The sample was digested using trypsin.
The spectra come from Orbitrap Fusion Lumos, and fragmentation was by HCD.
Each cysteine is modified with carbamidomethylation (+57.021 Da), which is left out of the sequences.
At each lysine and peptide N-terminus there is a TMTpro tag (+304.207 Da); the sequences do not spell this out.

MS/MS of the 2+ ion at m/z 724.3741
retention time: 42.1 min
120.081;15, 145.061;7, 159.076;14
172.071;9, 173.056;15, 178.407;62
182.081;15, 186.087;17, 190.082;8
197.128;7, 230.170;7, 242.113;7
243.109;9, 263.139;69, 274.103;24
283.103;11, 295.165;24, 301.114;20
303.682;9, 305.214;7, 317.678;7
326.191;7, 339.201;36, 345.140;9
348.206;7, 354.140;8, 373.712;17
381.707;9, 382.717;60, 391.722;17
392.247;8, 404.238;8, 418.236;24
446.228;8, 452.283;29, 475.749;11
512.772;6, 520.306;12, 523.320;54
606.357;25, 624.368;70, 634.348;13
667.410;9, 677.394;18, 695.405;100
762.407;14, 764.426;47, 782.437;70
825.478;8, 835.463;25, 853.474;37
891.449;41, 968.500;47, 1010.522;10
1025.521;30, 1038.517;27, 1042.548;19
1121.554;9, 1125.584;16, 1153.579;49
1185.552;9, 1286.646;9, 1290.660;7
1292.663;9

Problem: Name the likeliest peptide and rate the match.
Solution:
1. FATASADGQIY [99%]

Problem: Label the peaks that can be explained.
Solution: 182.081 y1 +Y | 295.165 y2 +I | 452.283 b1 +F | 523.320 b2 +A | 624.368 b3 +T | 695.405 b4 +A | 782.437 b5 +S | 853.474 b6 +A | 968.500 b7 +D | 1025.521 b8 +G | 1153.579 b9 +Q | 606.357 b3-H2O | 677.394 b4-H2O | 764.426 b5-H2O | 835.463 b6-H2O | 667.410 a4 | 825.478 a6 | 1125.584 a9 | 145.061 int. DG-CO | 159.076 int. AS | 173.056 int. DG | 186.087 int. GQ | 274.103 int. SAD | 301.114 int. DGQ | 345.140 int. ASAD | 120.081 F immonium | 305.214 intact tag

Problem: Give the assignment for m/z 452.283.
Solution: The peak at m/z 452.283 is the ion b1, which here means the first residue (F), charge 1+.

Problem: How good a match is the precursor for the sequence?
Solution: Expected m/z 724.3731; deviation +1.4 ppm.

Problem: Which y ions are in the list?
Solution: y1 and y2.